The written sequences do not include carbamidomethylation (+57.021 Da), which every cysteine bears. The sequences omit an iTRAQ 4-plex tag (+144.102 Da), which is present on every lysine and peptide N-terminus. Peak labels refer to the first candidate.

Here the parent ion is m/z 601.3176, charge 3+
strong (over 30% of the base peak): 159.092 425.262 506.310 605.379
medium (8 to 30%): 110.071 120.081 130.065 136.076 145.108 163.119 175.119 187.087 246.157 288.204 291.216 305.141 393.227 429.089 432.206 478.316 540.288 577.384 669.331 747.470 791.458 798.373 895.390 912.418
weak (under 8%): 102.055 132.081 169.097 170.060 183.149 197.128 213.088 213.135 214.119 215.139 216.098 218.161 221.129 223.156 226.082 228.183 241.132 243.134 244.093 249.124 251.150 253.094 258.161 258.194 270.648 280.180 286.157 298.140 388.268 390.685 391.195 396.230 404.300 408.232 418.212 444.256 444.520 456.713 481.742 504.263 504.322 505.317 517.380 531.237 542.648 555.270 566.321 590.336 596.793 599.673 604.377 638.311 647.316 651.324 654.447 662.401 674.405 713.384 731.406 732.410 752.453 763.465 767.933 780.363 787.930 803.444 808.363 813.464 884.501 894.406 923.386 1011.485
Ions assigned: y1 +R at 175.119; y2 +L at 288.204; y3 +H at 425.262; y3^2+ at 213.135; y4 +D at 540.288; y4^2+ at 270.648; y5 +E at 669.331; y6 +E at 798.373; y7 +N at 912.418; y7^2+ at 456.713; y8 +V at 1011.485; b1 +T at 246.157; b2 +F at 393.227; b3 +L at 506.310; b4 +V at 605.379; b5 +W at 791.458; y3-17 at 408.232; y5-18 at 651.324; y6-18 at 780.363; y6-18^2+ at 390.685; y7-18 at 894.406; y7-17 at 895.390; a1 at 218.161; a3 at 478.316; a4 at 577.384; a5 at 763.465; int(VN) at 214.119; int(NE-28) at 216.098; int(HL-28) at 223.156; int(NE-18) at 226.082; int(NE) at 244.093; int(HL) at 251.150; int(DH) at 253.094; int(VW-28) at 258.161; int(VW) at 286.157; immonium E at 102.055; immonium H at 110.071; immonium F at 120.081; immonium W at 159.092; intact tag at 145.108
Rank 1: TFLVWVNEEDHLR
Reliability: secure, 99%
Molecular formula: C80[13C]3H124N21[15N]O23
Intensity explained: 67%
Bonds covered: 12 of 12
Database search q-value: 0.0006
From protein: Creatine kinase B-type (CKB, P12277)
Location: 224-236
Precursor neutral mass: 1800.931 Da

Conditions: Sample from Homo sapiens. Conditions of this sample: strain: HCT116; material: cells; health: colorectal cancer; itraq mix: metastatic clone (116, 117) vs non-metastatic parent clone (114, 115). Peptides were generated by digestion with trypsin. Recorded on LTQ Orbitrap Velos.